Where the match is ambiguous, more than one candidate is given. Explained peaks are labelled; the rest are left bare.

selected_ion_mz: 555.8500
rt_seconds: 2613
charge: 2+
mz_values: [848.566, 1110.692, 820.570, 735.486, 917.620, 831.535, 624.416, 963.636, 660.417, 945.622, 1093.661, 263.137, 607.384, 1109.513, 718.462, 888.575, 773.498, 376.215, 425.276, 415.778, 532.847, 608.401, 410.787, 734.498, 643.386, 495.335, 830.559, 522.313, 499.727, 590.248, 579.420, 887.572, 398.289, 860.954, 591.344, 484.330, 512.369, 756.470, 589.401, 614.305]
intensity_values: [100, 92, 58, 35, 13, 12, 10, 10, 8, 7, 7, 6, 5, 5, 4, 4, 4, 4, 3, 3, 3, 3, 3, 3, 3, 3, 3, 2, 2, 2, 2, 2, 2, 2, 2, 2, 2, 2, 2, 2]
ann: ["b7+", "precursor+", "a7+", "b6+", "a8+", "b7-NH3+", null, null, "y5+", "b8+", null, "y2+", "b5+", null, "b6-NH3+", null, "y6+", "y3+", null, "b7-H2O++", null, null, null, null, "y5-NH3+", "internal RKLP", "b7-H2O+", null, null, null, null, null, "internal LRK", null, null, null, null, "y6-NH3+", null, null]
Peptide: (pyro)-QLLLRKLPF
Probability: 0.99
PTMs: cyclisation to pyroglutamate on the N-terminus
Monoisotopic mass: 1109.6961 Da
Precursor error: -9.6 ppm
Matched intensity: 83%
Bonds covered: 6 of 8
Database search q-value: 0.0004
Neutral mass: 1109.685 Da

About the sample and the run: Species of origin: Homo sapiens. Recorded for this sample: material: pleural effusion cells; clinical group: epithelioid malignant pleural mesothelioma; extract: HLA class I peptides (W6/32 immunoprecipitation). Proteolytic digestion was not part of the sample preparation. Recorded on Bruker Daltonics timsTOF series.